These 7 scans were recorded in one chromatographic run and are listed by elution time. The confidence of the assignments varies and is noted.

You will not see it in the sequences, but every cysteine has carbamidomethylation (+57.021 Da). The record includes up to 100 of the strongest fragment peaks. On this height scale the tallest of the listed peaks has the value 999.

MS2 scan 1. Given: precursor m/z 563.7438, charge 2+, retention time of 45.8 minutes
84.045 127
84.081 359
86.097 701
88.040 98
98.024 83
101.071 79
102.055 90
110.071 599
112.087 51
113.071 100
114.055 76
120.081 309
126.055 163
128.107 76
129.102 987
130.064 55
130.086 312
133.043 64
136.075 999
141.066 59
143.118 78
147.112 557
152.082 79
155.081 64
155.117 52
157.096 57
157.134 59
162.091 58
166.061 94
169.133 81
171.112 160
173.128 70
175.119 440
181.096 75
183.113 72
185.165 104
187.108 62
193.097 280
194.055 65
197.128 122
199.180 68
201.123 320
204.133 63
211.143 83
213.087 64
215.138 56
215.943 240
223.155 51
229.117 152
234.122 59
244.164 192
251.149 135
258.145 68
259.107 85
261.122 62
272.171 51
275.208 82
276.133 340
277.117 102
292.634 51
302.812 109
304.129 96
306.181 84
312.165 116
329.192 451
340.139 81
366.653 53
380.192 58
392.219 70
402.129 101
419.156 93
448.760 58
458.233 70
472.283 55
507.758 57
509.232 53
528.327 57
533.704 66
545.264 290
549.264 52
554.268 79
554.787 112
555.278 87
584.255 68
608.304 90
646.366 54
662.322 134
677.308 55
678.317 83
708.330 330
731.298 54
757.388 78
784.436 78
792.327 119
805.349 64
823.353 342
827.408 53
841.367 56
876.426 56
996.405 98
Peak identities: [(175.119, "y1+ +R"), (329.192, "y3+ +PG"), (458.233, "y4+ +E"), (545.264, "y5+ +S"), (708.330, "y6+ +Y"), (823.353, "y7+ +D"), (141.066, "b1+ +(+26)-N"), (304.129, "b2+ +Y"), (419.156, "b3+ +D"), (312.165, "y3-NH3+"), (805.349, "y7-H2O+"), (402.129, "b3-NH3+"), (113.071, "a1+"), (276.133, "a2+"), (84.045, "imm. E-H2O"), (88.040, "imm. D"), (102.055, "imm. E"), (112.087, "imm. R-NH3"), (136.075, "imm. Y")]
Hits:
1. (+26)-NYDYSEPGR, probability 85%
Calculated mass: 1125.4727 Da; Mass error: +0.3 ppm; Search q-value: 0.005; Order not fixed by the main ion series: P7-G8

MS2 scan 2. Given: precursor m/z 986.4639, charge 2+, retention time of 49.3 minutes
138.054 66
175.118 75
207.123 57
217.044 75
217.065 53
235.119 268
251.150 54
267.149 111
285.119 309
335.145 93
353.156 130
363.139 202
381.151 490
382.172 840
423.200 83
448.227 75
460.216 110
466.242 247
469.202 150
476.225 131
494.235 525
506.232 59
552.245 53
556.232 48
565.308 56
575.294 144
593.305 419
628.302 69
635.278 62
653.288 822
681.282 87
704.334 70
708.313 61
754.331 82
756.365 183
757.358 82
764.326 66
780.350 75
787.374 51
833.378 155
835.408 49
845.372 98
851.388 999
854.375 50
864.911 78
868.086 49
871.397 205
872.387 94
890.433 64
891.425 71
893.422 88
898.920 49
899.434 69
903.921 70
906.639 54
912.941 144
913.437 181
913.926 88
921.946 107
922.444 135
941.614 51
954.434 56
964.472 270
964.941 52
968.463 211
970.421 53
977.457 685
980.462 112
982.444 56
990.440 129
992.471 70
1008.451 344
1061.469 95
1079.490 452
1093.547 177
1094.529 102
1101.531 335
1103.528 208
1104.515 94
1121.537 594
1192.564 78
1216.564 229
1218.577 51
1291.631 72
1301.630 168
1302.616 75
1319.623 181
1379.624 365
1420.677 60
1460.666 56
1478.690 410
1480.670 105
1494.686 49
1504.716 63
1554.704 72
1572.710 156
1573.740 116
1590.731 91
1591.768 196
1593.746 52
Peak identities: [(285.119, "y2+ +HE"), (382.172, "y3+ +P"), (469.202, "y4+ +S"), (556.232, "y5+ +S"), (653.288, "y6+ +P"), (754.331, "y7+ +T"), (851.388, "y8+ +P"), (964.472, "y9+ +L"), (1101.531, "y10+ +H"), (1216.564, "y11+ +D"), (1379.624, "y12+ +Y"), (1478.690, "y13+ +V"), (1591.768, "y14+ +I"), (864.911, "y15++ +H"), (893.422, "y16++ +G"), (921.946, "y17++ +G"), (381.151, "b4+"), (494.235, "b5+ +I"), (593.305, "b6+ +V"), (756.365, "b7+ +Y"), (871.397, "b8+ +D"), (1008.451, "b9+ +H"), (1121.537, "b10+ +L"), (1218.577, "b11+ +P"), (1319.623, "b12+ +T"), (1590.731, "b15+ +PSS"), (912.941, "b17++ +PH"), (635.278, "y6-H2O+"), (833.378, "y8-H2O+"), (1460.666, "y13-H2O+"), (1573.740, "y14-H2O+"), (787.374, "y14-H2O++"), (363.139, "b4-H2O+"), (476.225, "b5-H2O+"), (575.294, "b6-H2O+"), (990.440, "b9-H2O+"), (1103.528, "b10-H2O+"), (1301.630, "b12-H2O+"), (835.408, "b16-H2O++"), (903.921, "b17-H2O++"), (353.156, "a4+"), (466.242, "a5+"), (565.308, "a6+"), (980.462, "a9+"), (1093.547, "a10+"), (977.457, "p-H2O++"), (207.123, "PH-CO internal"), (235.119, "PH internal"), (251.150, "HI internal"), (506.232, "PSSPH internal"), (913.437, "b17++ 13C"), (922.444, "y17++ 13C")]
Hits:
1. EGGHIVYDHLPTPSSPHE, probability 99%
Chemical formula: C87H126N24O29; Calculated mass: 1970.9123 Da; Mass error: +0.5 ppm; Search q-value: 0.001; Order not fixed by the main ion series: none

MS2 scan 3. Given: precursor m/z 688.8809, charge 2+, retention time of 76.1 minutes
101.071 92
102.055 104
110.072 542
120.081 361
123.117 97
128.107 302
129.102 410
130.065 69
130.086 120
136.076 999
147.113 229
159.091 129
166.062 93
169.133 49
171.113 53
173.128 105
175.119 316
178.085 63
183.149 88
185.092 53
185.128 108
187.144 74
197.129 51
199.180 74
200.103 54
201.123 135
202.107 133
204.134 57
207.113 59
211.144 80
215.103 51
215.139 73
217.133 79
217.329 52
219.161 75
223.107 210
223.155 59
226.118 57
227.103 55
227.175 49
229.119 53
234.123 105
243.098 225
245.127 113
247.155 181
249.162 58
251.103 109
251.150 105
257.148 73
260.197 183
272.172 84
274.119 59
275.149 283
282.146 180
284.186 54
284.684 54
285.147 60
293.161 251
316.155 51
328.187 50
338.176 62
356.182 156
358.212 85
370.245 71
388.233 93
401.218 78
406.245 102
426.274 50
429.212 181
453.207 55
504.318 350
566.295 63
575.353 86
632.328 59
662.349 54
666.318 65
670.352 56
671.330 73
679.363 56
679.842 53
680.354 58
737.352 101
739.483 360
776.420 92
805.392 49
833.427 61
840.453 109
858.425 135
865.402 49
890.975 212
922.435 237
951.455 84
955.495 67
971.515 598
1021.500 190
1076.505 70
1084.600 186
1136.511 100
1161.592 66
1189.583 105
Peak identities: no ion series assigned
Hits: unidentified

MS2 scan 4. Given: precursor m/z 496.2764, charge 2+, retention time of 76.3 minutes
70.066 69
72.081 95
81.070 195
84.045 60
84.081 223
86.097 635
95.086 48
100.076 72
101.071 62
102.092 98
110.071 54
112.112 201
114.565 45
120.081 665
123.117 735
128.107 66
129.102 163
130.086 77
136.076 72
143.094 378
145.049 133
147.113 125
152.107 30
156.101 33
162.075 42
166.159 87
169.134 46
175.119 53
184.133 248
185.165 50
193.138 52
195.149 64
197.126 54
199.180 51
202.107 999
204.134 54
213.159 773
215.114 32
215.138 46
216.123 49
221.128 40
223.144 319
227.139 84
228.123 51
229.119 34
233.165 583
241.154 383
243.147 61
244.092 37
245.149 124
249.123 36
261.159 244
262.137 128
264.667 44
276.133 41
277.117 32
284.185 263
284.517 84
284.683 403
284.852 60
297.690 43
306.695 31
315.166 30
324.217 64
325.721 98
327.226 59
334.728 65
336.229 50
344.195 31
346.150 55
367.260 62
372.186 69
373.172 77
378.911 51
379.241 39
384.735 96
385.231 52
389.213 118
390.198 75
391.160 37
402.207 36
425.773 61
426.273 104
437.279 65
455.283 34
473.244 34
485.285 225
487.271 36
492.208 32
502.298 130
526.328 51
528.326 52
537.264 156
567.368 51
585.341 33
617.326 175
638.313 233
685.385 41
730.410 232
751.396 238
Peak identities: [(147.113, "y1+ +K"), (262.137, "y2+ +D"), (390.198, "y3+ +Q"), (537.264, "y4+ +F"), (638.313, "y5+ +T"), (751.396, "y6+ +I"), (241.154, "b2+ +(+26)-IT"), (455.283, "b4+ +IT"), (730.410, "b6+ +FQ"), (129.102, "y1-H2O+"), (130.086, "y1-NH3+"), (372.186, "y3-H2O+"), (373.172, "y3-NH3+"), (223.144, "b2-H2O+"), (336.229, "b3-H2O+"), (437.279, "b4-H2O+"), (112.112, "a1+"), (213.159, "a2+"), (487.271, "p-H2O++"), (391.160, "FQD internal"), (492.208, "TFQD internal"), (84.045, "imm. Q-NH3"), (84.081, "imm. K-NH3"), (86.097, "imm. L/I"), (101.071, "imm. Q"), (120.081, "imm. F")]
Hits:
1. (+26)-ITITFQDK, probability 85%
Calculated mass: 990.5386 Da; Mass error: -0.4 ppm; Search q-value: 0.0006; Order not fixed by the main ion series: I1-T2

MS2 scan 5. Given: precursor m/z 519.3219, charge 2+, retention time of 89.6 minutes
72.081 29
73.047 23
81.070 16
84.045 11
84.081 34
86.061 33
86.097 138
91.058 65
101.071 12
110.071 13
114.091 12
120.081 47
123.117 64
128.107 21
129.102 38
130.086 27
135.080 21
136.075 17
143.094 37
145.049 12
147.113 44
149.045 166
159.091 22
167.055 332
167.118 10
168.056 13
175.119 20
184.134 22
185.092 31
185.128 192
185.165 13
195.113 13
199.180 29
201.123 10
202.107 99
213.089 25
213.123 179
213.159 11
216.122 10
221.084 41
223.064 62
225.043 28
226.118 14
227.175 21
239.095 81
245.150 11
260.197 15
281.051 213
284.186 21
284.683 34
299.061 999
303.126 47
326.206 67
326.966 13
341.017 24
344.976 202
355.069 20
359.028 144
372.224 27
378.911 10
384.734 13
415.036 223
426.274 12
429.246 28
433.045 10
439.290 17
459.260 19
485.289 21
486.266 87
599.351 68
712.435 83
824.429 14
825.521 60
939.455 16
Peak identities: [(147.113, "y1+ +K"), (372.224, "y3+ +PQ"), (429.246, "y4+ +G"), (486.266, "y5+ +G"), (599.351, "y6+ +I"), (712.435, "y7+ +L"), (825.521, "y8+ +I"), (213.123, "b2+ +(ac)-AV"), (326.206, "b3+ +I"), (439.290, "b4+ +L"), (129.102, "y1-H2O+"), (130.086, "y1-NH3+"), (195.113, "b2-H2O+"), (86.061, "a1+"), (185.128, "a2+"), (72.081, "imm. V"), (84.045, "imm. Q-NH3"), (84.081, "imm. K-NH3"), (86.097, "imm. L/I"), (101.071, "imm. Q")]
Hits:
1. (ac)-AVILIGGPQK, probability 85%
Chemical formula: C48H84N12O13; Calculated mass: 1036.6281 Da; Mass error: +1.1 ppm; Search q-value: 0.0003; Order not fixed by the main ion series: A1-V2, P8-Q9

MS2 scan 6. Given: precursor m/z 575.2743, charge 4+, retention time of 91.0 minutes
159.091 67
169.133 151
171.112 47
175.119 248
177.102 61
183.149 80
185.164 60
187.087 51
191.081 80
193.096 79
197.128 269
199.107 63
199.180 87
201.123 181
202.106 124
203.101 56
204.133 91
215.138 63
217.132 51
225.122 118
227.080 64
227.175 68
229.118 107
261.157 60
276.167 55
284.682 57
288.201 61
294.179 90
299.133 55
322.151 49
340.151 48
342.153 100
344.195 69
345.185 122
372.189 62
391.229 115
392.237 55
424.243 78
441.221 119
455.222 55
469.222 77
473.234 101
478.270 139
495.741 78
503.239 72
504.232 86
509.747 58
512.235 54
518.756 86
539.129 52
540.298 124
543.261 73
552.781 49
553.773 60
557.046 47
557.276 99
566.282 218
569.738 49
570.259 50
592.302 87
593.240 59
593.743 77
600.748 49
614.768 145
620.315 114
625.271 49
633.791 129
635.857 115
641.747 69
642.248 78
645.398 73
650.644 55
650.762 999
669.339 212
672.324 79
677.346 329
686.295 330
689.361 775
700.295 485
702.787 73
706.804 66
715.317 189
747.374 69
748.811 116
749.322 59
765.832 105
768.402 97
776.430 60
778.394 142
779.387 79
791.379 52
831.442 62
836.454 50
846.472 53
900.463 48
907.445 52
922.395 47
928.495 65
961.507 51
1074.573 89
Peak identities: [(294.179, "y2+ +FK"), (391.229, "y3+ +P"), (478.270, "y4+ +S"), (592.302, "y5+ +N"), (689.361, "y6+ +P"), (345.185, "y6++"), (633.791, "y11++"), (715.317, "y12++ +Y"), (765.832, "y13++ +T"), (342.153, "b3+ +GFH"), (441.221, "b4+ +V"), (540.298, "b5+ +V"), (669.339, "b6+ +E"), (768.402, "b7+ +V"), (593.240, "b10++ +TYD(ca)"), (650.762, "b11++ +D"), (700.295, "b12++ +V"), (748.811, "b13++ +P"), (672.324, "y6-NH3+"), (625.271, "y11-NH3++"), (706.804, "y12-NH3++"), (187.087, "b2-H2O+"), (641.747, "b11-H2O++"), (177.102, "a2+"), (169.133, "VP-CO internal"), (197.128, "VP internal"), (201.123, "VT internal"), (229.118, "VE internal"), (299.133, "PNS internal"), (593.743, "b10++ 13C"), (642.248, "b11-H2O++ 13C")]
Hits:
1. GFHVVEVTYDDVPIPNSPFK + a calcium ion in place of two protons (+37.947 Da) (site open), probability 90%

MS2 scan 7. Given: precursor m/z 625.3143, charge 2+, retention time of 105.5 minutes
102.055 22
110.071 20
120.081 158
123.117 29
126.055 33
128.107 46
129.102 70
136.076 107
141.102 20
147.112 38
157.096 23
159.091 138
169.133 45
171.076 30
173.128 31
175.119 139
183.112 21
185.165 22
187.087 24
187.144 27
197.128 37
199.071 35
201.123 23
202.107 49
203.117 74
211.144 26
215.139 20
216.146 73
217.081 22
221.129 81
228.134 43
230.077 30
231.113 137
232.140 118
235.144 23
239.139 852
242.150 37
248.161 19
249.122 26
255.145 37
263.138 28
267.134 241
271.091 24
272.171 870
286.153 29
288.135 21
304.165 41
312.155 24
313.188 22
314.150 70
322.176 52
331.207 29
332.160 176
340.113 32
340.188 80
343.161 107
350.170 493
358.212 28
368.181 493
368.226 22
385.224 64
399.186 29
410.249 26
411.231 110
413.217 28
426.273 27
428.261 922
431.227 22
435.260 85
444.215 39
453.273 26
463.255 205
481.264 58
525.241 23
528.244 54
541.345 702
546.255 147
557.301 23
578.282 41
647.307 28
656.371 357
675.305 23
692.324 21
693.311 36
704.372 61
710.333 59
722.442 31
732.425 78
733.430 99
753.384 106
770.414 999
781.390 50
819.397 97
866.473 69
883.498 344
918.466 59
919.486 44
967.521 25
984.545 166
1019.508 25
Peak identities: [(175.119, "y1+ +R"), (272.171, "y2+ +P"), (444.215, "y4+ +GD"), (557.301, "y5+ +L"), (704.372, "y6+ +F"), (819.397, "y7+ +D"), (918.466, "y8+ +V"), (1019.508, "y9+ +T"), (231.113, "b2+ +(+26)-FG"), (332.160, "b3+ +T"), (431.227, "b4+ +V"), (546.255, "b5+ +D"), (255.145, "y2-NH3+"), (314.150, "b3-H2O+"), (413.217, "b4-H2O+"), (528.244, "b5-H2O+"), (675.305, "b6-H2O+"), (203.117, "a2+"), (304.165, "a3+"), (120.081, "imm. F")]
Hits:
1. (+26)-FGTVDFLGDPR, probability 80%

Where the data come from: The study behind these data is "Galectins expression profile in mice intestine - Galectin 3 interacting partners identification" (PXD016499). This one is from Mus musculus. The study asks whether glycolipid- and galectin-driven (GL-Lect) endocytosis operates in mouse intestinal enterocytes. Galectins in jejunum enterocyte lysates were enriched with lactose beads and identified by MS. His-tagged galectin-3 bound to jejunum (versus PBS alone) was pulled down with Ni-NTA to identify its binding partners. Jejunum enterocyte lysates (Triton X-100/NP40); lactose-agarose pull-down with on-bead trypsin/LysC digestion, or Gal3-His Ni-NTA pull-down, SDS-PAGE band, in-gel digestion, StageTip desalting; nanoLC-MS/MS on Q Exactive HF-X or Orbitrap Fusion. Experimental condition: strain: C57BL/6; material: jejunum enterocytes. enzyme=trypsin. Fragmentation: HCD.